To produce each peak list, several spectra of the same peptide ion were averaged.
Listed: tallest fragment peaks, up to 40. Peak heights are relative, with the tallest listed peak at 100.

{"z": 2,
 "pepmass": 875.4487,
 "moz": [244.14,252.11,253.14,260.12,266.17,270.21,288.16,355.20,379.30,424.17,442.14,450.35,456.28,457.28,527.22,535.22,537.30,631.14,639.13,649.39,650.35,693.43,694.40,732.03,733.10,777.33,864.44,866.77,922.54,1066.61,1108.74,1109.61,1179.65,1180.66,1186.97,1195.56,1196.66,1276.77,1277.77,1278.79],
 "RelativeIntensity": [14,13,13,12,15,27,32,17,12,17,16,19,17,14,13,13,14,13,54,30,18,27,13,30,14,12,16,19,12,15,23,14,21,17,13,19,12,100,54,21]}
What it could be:
1. WTWPAGENDGSVAL(+6)LK: near certain, 99%
Modifications: a heavy SILAC label on L14; Molecular formula: C74[13C]6H118N20O24; Share of listed intensity explained: 59%; Protein: Phosphatidylserine decarboxylase proenzyme (psd, P0A8K1); Location: 228-243; Order not fixed by the main ion series: W1-T2, G6-E7, N8-D9, G10-V12, L14-K16
Matched peaks: 260.12 -> a2 or y2, 270.21 -> b2-H2O, 288.16 -> b2, 379.30 -> y3, 450.35 -> y4, 456.28 -> b3-H2O, 639.13 -> y13 2+, 693.43 -> y7, 694.40 -> y7 13C, 732.03 -> y14 2+, 866.77 -> p-H2O 2+, 922.54 -> y9, 1108.74 -> y11, 1109.61 -> y11 13C, 1179.65 -> y12, 1180.66 -> y12 13C, 1276.77 -> y13, 1277.77 -> y13 13C

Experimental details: The specimen is from Escherichia coli. Fragmentation method: HCD. Fragment tolerance: 0.5 m/z.